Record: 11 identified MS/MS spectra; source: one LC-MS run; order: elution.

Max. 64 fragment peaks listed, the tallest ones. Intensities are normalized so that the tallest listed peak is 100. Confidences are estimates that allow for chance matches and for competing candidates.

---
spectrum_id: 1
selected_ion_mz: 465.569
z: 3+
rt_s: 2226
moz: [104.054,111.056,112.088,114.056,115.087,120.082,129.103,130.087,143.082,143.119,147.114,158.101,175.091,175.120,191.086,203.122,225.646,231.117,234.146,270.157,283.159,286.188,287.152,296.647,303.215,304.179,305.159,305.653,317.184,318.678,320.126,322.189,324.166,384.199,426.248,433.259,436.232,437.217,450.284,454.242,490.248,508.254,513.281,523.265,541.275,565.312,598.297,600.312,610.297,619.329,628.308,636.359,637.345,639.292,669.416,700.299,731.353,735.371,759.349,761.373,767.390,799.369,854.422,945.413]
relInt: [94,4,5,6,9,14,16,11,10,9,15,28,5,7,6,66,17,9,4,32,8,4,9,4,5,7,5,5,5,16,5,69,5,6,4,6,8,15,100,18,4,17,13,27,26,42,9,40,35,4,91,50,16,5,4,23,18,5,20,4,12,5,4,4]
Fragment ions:
147.114 y1+
303.215 y2+
450.284 y3+
225.646 y3++
565.312 y4+
283.159 y4++
318.678 y5++
767.390 y6+
384.199 y6++
854.422 y7+
114.056 b1+
270.157 b2+
454.242 b4+
541.275 b5+
628.308 b6+
759.349 b7+
945.413 b9+
129.103 y1-H2O+
130.087 y1-NH3+
286.188 y2-NH3+
433.259 y3-NH3+
619.329 y5-NH3+
436.232 b4-H2O+
437.217 b4-NH3+
523.265 b5-H2O+
610.297 b6-H2O+
305.653 b6-H2O++
426.248 a4+
513.281 a5+
600.312 a6+
731.353 a7+
304.179 int(FR)
104.054 imm. M
112.088 imm. R-NH3
120.082 imm. F
Interpretation: [+42.0106]-ARPSSSMADFRK, firm, 99%
Theoretical neutral mass: 1393.6772 Da
Precursor neutral mass: 1393.685 Da
Residues the ladder does not order: P3-S4

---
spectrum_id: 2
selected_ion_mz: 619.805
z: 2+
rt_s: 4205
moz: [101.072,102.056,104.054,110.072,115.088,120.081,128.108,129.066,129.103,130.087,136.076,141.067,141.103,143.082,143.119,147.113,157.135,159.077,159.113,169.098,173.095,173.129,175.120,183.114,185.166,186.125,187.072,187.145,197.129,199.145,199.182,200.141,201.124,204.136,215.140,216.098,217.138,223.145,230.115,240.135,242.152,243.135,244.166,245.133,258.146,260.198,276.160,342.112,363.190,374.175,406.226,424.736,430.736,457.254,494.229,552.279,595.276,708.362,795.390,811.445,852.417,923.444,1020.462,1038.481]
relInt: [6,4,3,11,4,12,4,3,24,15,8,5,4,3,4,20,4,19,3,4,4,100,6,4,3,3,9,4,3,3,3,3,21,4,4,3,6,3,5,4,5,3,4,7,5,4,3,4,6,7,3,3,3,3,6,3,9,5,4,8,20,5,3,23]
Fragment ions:
147.113 y1+
363.190 y3+
494.229 y4+
595.276 y5+
708.362 y6+
795.390 y7+
852.417 y8+
1038.481 y10+
201.124 b2+
129.103 y1-H2O+
130.087 y1-NH3+
258.146 y2-H2O+
1020.462 y10-H2O+
183.114 b2-H2O+
173.129 a2+
101.072 int(AG-CO)
129.066 int(AG)
159.077 int(N[+0.9840]A-CO)
187.072 int(N[+0.9840]A)
187.145 int(LT-CO)
197.129 int(LT-H2O)
215.140 int(LT)
216.098 int(AGS)
102.056 imm. E
104.054 imm. M
Interpretation: SLN[+0.9840]AGSLTMSEK, firm, 99%
Theoretical neutral mass: 1237.5860 Da
Precursor neutral mass: 1237.595 Da
Residues the ladder does not order: S1-L2, N3-A4, S10-E11

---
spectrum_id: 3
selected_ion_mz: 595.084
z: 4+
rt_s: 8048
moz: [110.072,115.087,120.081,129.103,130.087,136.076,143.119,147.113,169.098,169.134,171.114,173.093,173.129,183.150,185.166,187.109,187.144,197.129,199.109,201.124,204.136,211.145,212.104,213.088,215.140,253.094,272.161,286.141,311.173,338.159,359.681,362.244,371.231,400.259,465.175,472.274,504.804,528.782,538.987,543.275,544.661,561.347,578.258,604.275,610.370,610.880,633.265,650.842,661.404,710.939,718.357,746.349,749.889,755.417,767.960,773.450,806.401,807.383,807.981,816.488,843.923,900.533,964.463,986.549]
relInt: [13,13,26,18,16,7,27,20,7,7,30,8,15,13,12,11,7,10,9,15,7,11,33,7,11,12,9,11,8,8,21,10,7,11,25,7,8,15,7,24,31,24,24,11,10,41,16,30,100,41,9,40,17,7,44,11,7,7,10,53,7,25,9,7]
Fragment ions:
187.109 y2+
610.370 y6+
504.804 y9++
561.347 y10++
610.880 y11++
661.404 y12++
710.939 y13++
767.960 y14++
816.488 y15++
544.661 y15+++
900.533 y17++
755.417 y21+++
211.145 b2+
578.258 b5+
338.159 b6++
746.349 b7+
169.098 y2-H2O+
807.981 y15-NH3++
183.150 a2+
718.357 a7+
169.134 int(PV-CO)
173.129 int(VT-CO)
197.129 int(PV)
201.124 int(VT)
212.104 int(PN)
213.088 int(PD)
253.094 int(DH)
311.173 int(PNV)
465.175 int(PDHD)
633.265 int(PDHDPA)
110.072 imm. H
Interpretation: IPDHDPAPNVTVLLREPVRAPA, firm, 99%
Theoretical neutral mass: 2376.2914 Da
Precursor neutral mass: 2376.307 Da
Residues the ladder does not order: D3-D5, L14-E16, P17-A20, P21-A22

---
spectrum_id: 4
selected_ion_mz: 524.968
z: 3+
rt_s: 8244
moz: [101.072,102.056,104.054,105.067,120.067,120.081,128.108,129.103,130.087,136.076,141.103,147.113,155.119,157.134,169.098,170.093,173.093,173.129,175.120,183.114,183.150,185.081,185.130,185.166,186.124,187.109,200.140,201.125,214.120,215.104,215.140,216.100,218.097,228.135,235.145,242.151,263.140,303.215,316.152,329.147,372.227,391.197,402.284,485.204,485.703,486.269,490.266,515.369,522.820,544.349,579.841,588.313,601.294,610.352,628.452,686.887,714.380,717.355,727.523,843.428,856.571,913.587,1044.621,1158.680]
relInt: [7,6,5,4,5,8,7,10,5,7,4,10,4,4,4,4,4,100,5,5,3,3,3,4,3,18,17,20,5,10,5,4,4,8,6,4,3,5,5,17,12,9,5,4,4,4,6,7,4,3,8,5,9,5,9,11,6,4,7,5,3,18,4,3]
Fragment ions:
147.113 y1+
303.215 y2+
402.284 y3+
515.369 y4+
628.452 y5+
727.523 y6+
856.571 y7+
913.587 y8+
1044.621 y9+
522.820 y9++
1158.680 y10+
579.841 y10++
686.887 y12++
201.125 b2+
316.152 b3+
129.103 y1-H2O+
130.087 y1-NH3+
183.114 b2-H2O+
173.129 a2+
186.124 int(VN-CO)
187.109 int(DV-CO)
214.120 int(VN)
215.104 int(DV)
329.147 int(DVN)
102.056 imm. E
104.054 imm. M
Interpretation: SIDVNMGEVLLVRK, firm, 99%
Theoretical neutral mass: 1571.8705 Da
Precursor neutral mass: 1571.882 Da
Residues the ladder does not order: S1-I2

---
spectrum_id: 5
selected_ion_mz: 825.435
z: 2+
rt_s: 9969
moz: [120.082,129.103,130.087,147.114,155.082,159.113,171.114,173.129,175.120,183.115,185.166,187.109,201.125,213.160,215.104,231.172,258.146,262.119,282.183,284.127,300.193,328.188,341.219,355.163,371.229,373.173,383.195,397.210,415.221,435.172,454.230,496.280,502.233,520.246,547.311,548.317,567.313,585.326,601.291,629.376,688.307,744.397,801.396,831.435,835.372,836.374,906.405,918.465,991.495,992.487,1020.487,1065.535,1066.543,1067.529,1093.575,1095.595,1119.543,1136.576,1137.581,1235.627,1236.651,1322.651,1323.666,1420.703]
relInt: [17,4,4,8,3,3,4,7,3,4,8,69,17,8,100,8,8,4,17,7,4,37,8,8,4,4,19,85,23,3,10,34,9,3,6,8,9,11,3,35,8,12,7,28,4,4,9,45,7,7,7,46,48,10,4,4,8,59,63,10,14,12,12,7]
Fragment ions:
231.172 y2+
629.376 y5+
744.397 y6+
831.435 y7+
918.465 y8+
1065.535 y9+
1136.576 y10+
215.104 b2+
328.188 b3+
415.221 b4+
585.326 b6+
213.160 y2-H2O+
341.219 y3-H2O+
1119.543 y10-NH3+
397.210 b4-H2O+
496.280 b5-H2O+
567.313 b6-H2O+
187.109 a2+
300.193 a3+
171.114 int(VA)
173.129 int(LS-CO)
183.115 int(LS-H2O)
201.125 int(LS)
258.146 int(SVA)
371.229 int(LSVA)
120.082 imm. F
1066.543 y9+ 13C
1137.581 y10+ 13C
Interpretation: DVLSVAFSSDNRQIV, firm, 99%
Theoretical neutral mass: 1648.8420 Da
Precursor neutral mass: 1648.855 Da
Residues the ladder does not order: D1-V2, N11-Q13, I14-V15

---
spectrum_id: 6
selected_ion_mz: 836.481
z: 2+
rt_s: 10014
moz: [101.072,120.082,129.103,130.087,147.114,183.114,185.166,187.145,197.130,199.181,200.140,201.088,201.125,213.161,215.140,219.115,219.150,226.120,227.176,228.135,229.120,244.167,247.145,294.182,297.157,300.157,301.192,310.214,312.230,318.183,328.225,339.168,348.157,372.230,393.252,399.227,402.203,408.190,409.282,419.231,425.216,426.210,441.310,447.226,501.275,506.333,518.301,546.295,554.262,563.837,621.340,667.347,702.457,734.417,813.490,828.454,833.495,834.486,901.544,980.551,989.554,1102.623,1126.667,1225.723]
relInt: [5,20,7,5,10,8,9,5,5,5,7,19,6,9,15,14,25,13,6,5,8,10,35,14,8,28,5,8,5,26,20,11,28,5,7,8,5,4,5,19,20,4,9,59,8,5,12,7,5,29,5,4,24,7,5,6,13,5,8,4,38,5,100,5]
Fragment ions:
147.114 y1+
294.182 y2+
393.252 y3+
506.333 y4+
702.457 y6+
1126.667 y10+
563.837 y10++
247.145 b2+
318.183 b3+
447.226 b4+
546.295 b5+
129.103 y1-H2O+
130.087 y1-NH3+
813.490 y7-NH3+
219.150 a2+
419.231 a4+
518.301 a5+
185.166 int(VL-CO)
197.130 int(VP)
201.088 int(AE)
201.125 int(EV-CO)
213.161 int(VL)
219.115 int(FA)
226.120 int(PQ)
229.120 int(EV)
297.157 int(PQA)
300.157 int(AEV)
310.214 int(PVL)
312.230 int(VLV)
348.157 int(FAE)
409.282 int(PVLV)
425.216 int(PQAQ)
621.340 int(PQAQPV)
101.072 imm. Q
120.082 imm. F
Interpretation: VFAEVPQAQPVLVFK, firm, 99%
Theoretical neutral mass: 1670.9396 Da
Precursor neutral mass: 1670.947 Da
Residues the ladder does not order: V1-F2, P6-Q9, P10-V11

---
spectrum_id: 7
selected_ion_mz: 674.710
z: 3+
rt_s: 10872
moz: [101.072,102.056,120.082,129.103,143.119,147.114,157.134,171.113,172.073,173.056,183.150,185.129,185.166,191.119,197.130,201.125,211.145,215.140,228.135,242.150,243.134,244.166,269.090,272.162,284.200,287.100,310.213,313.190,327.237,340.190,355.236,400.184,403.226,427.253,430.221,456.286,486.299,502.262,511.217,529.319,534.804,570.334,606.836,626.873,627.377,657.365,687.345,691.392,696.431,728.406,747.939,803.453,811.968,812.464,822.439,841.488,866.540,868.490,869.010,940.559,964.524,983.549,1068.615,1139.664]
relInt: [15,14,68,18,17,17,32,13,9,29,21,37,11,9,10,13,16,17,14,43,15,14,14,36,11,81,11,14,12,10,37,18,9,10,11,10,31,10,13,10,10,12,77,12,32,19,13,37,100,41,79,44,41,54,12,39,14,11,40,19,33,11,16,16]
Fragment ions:
147.114 y1+
244.166 y2+
529.319 y4+
657.365 y5+
728.406 y6+
841.488 y7+
940.559 y8+
1068.615 y9+
534.804 y9++
1139.664 y10+
570.334 y10++
626.873 y11++
691.392 y12++
747.939 y13++
811.968 y14++
173.056 b2+
287.100 b3+
400.184 b4+
129.103 y1-H2O+
803.453 y14-NH3++
269.090 b3-H2O+
511.217 b5-NH3+
284.200 int(VLA)
313.190 int(LAQ)
355.236 int(LQL)
427.253 int(LELA)
101.072 imm. Q
102.056 imm. E
812.464 y14++ 13C
Interpretation: N[+0.9840]GNLQLELAQVLAQERPK, good, 90% / NGN[+0.9840]LQLELAQVLAQERPK, speculative, 5%
These differ only in where the modification sits.
Theoretical neutral mass: 2021.0906 Da
Precursor neutral mass: 2021.108 Da
Residues the ladder does not order: N1-G2, E15-R16

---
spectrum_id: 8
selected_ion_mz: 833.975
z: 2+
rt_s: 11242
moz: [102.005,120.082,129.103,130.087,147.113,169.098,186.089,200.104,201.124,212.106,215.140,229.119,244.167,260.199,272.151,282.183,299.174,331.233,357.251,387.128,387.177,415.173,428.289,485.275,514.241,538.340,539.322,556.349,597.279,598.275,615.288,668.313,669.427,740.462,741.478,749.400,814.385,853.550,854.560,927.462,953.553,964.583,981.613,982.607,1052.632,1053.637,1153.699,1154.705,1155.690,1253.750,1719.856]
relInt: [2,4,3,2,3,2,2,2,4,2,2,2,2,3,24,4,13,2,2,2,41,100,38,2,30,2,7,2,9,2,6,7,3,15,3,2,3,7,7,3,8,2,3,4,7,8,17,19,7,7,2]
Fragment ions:
147.113 y1+
260.199 y2+
331.233 y3+
428.289 y4+
556.349 y5+
669.427 y6+
740.462 y7+
853.550 y8+
981.613 y9+
1052.632 y10+
1153.699 y11+
129.103 y1-H2O+
130.087 y1-NH3+
539.322 y5-NH3+
964.583 y9-NH3+
598.275 b6-NH3+
282.183 int(PAL)
854.560 y8+ 13C
1053.637 y10+ 13C
1154.705 y11+ 13C
Interpretation: [+43.0058]-AKGDVTAQIALQPALK, good, 90%
Theoretical neutral mass: 1665.9414 Da
Precursor neutral mass: 1665.935 Da
Residues the ladder does not order: A1-V5

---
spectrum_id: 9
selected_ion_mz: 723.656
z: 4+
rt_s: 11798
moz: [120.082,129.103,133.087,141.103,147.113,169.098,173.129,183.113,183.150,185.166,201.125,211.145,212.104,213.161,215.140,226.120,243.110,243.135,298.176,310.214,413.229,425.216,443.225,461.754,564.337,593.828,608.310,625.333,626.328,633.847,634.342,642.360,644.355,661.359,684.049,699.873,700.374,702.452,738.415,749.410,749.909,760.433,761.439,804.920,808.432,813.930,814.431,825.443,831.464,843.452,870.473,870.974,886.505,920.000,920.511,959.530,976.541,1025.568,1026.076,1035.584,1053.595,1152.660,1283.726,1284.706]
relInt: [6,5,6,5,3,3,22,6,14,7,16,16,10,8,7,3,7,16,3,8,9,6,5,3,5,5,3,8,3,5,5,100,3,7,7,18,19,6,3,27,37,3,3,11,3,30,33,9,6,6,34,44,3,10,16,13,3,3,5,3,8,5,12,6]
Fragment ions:
147.113 y1+
661.359 y5+
760.433 y6+
831.464 y7+
959.530 y8+
593.828 y10++
1283.726 y11+
642.360 y11++
699.873 y12++
749.410 y13++
813.930 y14++
870.473 y15++
920.000 y16++
976.541 y17++
201.125 b2+
443.225 b4+
843.452 b8+
1053.595 b10+
1152.660 b11+
129.103 y1-H2O+
814.431 y7-NH3+
633.847 y11-NH3++
804.920 y14-H2O++
183.113 b2-H2O+
425.216 b4-H2O+
625.333 b6-H2O+
738.415 b7-H2O+
825.443 b8-H2O+
1035.584 b10-H2O+
173.129 a2+
183.150 int(PL-CO)
185.166 int(LV-CO)
211.145 int(PL)
212.104 int(PN)
213.161 int(LV)
215.140 int(LE-CO)
243.110 int(NQ)
243.135 int(LE)
298.176 int(LSP)
310.214 int(PLV)
700.374 y12++ 13C
749.909 y13++ 13C
870.974 y15++ 13C
Interpretation: TVNQSLLSPLVLEVDPNIQAVRTQEK, firm, 99%
Theoretical neutral mass: 2890.5764 Da
Precursor neutral mass: 2890.595 Da
Residues the ladder does not order: T1-V2, N3-Q4, S5-S8, N17-I18, R22-E25

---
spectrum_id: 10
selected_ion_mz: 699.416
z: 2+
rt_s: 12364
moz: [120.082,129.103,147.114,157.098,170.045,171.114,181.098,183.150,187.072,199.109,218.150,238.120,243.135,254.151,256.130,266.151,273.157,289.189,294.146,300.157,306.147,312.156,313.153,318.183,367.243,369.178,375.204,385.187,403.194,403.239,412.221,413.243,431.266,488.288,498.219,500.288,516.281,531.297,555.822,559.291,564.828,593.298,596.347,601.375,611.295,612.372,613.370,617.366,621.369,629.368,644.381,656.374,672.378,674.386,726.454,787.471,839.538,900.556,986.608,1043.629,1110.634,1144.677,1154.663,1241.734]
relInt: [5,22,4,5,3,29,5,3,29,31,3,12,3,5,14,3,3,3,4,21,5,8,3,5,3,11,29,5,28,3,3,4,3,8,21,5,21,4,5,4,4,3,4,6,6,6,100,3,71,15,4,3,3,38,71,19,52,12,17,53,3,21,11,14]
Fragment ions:
613.370 y5+
726.454 y6+
839.538 y7+
986.608 y8+
1043.629 y9+
1144.677 y10+
1241.734 y11+
621.369 y11++
157.098 b2+
254.151 b3+
412.221 b5+
559.291 b6+
672.378 b7+
596.347 y5-NH3+
129.103 a2+
531.297 a6+
644.381 a7+
171.114 int(PT-CO)
181.098 int(PT-H2O)
199.109 int(PT)
238.120 int(PTG-H2O)
256.130 int(PTG)
306.147 int(TGF)
318.183 int(GFI)
431.266 int(GFIL)
516.281 int(PTGFI)
629.368 int(PTGFIL)
120.082 imm. F
Interpretation: GVPTGFILPIRDI, firm, 99%
Theoretical neutral mass: 1396.8078 Da
Precursor neutral mass: 1396.817 Da
Residues the ladder does not order: G1-V2, P9-I13

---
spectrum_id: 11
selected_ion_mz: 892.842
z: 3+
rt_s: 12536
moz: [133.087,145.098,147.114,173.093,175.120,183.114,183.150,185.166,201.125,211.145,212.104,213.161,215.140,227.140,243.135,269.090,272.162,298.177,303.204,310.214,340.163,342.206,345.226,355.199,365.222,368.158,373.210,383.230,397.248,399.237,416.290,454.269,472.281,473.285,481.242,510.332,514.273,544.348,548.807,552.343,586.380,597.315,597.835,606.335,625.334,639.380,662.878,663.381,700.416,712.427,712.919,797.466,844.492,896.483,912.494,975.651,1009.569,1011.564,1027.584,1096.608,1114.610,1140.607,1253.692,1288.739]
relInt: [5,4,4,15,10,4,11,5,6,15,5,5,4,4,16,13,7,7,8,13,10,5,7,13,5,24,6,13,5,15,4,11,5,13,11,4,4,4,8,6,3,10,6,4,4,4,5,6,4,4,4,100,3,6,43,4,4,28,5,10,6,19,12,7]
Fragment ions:
175.120 y1+
345.226 y3+
473.285 y4+
700.416 y6+
797.466 y7+
399.237 y7++
912.494 y8+
1011.564 y9+
1140.607 y10+
1253.692 y11+
173.093 b2+
272.162 b3+
373.210 b4+
472.281 b5+
1027.584 b10+
1114.610 b11+
355.199 b4-H2O+
454.269 b5-H2O+
896.483 b9-H2O+
1009.569 b10-H2O+
1096.608 b11-H2O+
145.098 a2+
183.114 int(VT-H2O)
183.150 int(PL-CO)
185.166 int(LV-CO)
201.125 int(VT)
211.145 int(PL)
212.104 int(PN)
213.161 int(LV)
215.140 int(LE-CO)
243.135 int(LE)
298.177 int(LSP)
310.214 int(PLV)
342.206 int(VLE)
397.248 int(SPLV)
552.343 int(PLVLE)
Interpretation: TAVTVNQSLLSPLVLEVDPNIQAVR, firm, 99%
Theoretical neutral mass: 2675.4858 Da
Precursor neutral mass: 2675.504 Da
Residues the ladder does not order: T1-A2, N6-L10, P12-V14, N20-I21, A23-V24

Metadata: The sample originates from Homo sapiens. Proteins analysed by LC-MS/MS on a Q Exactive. The sample: method: Q Exactive, LC-MS/MS. The experiment used HCD for fragmentation.